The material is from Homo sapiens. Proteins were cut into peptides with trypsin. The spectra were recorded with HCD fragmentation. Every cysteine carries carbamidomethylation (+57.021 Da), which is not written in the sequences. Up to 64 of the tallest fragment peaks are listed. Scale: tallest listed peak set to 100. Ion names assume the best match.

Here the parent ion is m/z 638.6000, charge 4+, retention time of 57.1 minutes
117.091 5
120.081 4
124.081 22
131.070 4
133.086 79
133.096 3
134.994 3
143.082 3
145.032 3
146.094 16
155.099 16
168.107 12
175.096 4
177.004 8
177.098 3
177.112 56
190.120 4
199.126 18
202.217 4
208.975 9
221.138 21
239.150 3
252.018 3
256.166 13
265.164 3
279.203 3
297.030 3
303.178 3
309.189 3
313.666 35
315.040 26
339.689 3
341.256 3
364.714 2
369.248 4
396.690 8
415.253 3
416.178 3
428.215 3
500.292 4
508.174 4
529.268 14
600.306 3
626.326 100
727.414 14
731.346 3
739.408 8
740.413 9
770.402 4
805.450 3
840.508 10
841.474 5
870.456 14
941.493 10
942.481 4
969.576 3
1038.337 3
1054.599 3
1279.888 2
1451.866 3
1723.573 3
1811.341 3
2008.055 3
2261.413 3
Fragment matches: b2 (143.082), b3 (256.166), y2 (303.178), y5^2+ (313.666), a4 (341.256), b4 (369.248), TADQ internal (416.178), ADQI internal (428.215), b5 (500.292), y4 (529.268), y5 (626.326), b7 (727.414), y6 (739.408), y6 M+1 (740.413), b8 (840.508), y7 (870.456), y8 (941.493)
Proposed peptides:
* AALIMQVLQLTADQIAMLPPEQR at M+1 (0.90)
Modified residues: none
Precursor neutral mass: 2550.371 Da (M+1 peak)
Residues the ladder does not order: Q6-V7, Q9-I15, P20-E21, Q22-R23